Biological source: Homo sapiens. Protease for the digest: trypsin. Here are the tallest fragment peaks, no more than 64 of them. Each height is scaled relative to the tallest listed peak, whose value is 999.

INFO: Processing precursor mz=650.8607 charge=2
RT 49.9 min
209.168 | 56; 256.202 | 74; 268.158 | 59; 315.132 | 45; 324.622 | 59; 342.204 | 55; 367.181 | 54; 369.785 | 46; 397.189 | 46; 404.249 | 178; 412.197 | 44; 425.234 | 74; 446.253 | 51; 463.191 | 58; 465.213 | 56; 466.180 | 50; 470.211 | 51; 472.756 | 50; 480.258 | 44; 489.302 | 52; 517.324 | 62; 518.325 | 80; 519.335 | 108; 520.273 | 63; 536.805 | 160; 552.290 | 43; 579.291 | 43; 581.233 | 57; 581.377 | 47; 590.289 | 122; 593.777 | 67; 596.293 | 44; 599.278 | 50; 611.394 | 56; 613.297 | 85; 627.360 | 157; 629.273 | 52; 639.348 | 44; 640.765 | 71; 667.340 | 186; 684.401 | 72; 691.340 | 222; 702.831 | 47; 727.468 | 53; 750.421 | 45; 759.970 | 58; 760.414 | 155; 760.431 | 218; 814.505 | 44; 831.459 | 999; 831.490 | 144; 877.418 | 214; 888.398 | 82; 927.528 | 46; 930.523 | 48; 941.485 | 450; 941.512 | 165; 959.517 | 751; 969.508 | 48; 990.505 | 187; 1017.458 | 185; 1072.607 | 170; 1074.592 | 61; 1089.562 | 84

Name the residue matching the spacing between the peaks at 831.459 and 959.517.
The gap comes to 128.058. The residue that fits is glutamine (Q), residue mass 128.059.

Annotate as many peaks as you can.
315.132 -> QAD internal, 342.204 -> b3+, 404.249 -> y4+, 480.258 -> y9++, 517.324 -> y5+, 536.805 -> y10++, 760.414 -> y7+, 831.459 -> y8+, 941.512 -> y9-H2O+, 959.517 -> y9+, 1072.607 -> y10+

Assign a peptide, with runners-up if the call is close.
DLLQADQLGSLK (99%)

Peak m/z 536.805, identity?
mz=536.805; ion=y10++; description=the last 10 residues (LQADQLGSLK), charge 2+

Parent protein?
Nuclear pore complex protein Nup133 (NUP133, Q8WUM0), residues 1124 to 1135.

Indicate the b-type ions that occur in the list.
b3.